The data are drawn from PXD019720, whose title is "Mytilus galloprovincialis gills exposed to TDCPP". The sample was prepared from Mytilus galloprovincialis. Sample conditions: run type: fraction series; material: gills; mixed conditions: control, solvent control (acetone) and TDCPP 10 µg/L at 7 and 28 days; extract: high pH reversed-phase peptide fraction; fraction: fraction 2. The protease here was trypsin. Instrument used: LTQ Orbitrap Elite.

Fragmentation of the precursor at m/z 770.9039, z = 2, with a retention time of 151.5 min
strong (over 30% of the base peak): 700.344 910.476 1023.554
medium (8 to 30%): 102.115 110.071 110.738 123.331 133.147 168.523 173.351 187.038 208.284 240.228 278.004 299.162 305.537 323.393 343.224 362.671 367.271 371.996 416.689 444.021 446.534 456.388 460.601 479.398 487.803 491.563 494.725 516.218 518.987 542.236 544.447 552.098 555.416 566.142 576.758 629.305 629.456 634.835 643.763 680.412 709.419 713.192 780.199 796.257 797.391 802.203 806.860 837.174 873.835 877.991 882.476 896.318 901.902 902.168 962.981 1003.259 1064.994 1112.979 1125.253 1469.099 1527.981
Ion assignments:
516.218	b4
629.305	b5 +L
700.344	b6 +A
797.391	b7 +P
910.476	b8 +L
1023.554	b9 +I
882.476	a8
110.071	H immonium
Ranked matches: {"HSQYLAPLIIAEAD": 0.60}
Neutral mass: 1539.793 Da